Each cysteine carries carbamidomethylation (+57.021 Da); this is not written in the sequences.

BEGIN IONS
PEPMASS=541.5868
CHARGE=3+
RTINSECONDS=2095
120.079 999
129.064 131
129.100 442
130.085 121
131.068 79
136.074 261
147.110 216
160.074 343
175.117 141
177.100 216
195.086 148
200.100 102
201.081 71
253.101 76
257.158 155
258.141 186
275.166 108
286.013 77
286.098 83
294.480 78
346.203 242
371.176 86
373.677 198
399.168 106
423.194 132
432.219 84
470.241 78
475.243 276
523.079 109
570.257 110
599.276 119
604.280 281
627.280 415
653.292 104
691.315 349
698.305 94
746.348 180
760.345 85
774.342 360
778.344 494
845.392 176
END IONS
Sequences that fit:
1. GFGHVEFASSEEAQK, 0.99
Theoretical neutral mass: 1621.7372 Da; Explained intensity: 69%; Precursor neutral mass: 1621.739 Da
Marked peaks:
- immonium F, 120.079
- y7, 778.344
- y1-H2O, 129.100
- b6, 627.280
- b7, 774.342
- y6, 691.315
- y5, 604.280
- y4, 475.243
- y3, 346.203
- y1, 147.110
- a2, 177.100
- y2-NH3, 258.141
- a7, 746.348
- y2-H2O, 257.158
- int GH, 195.086
- b8++, 423.194
- y1-NH3, 130.085
- y2, 275.166
- b4, 399.168
- int AQ, 200.100
- a4, 371.176

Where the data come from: The analysed material came from Arabidopsis thaliana. For digestion, trypsin was used. Acquisition details: instrument Orbitrap Exploris 480, fragmentation HCD.